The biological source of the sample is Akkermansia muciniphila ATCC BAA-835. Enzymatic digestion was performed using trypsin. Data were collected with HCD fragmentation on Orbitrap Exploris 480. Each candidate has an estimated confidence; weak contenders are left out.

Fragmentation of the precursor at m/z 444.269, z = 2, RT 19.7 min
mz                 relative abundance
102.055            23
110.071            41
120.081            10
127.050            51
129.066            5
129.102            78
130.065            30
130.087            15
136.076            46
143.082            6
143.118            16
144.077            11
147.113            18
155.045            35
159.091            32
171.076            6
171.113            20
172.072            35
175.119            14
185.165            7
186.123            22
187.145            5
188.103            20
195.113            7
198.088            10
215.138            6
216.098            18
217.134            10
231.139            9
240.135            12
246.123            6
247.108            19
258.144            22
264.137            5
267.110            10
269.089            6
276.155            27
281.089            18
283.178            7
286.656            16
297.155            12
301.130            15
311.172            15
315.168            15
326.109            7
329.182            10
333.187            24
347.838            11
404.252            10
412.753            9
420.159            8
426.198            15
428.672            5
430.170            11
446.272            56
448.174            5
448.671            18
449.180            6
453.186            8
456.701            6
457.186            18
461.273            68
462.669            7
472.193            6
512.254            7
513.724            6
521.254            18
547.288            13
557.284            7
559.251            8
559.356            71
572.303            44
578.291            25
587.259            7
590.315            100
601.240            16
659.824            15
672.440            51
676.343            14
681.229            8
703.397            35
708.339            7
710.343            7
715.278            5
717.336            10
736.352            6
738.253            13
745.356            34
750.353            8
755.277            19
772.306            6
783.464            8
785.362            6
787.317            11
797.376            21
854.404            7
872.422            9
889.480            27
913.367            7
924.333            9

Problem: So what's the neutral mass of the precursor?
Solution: Evaluating 2 × (m/z − 1.00728) gives 886.523 Da.

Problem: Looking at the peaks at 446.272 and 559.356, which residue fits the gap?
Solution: Peak-to-peak difference 113.084; matches leucine or isoleucine (L/I), residue mass 113.084.

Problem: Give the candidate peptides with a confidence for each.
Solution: NTLIIGTR (confidence 0.98)

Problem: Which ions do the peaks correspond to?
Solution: [(559.356, "y5"), (446.272, "y4"), (672.440, "y6"), (333.187, "y3"), (188.103, "a2"), (216.098, "b2"), (311.172, "b3-H2O"), (175.119, "y1"), (198.088, "b2-H2O"), (329.182, "b3")]
Looks chimeric with: LGNGNYHEWIEGKEK, charge 4, m/z 444.22; its peaks: y1 147.113, b2 171.113, y2 276.155, y3 404.252, y4 461.273, y5 590.315, y6 703.397, y7 889.480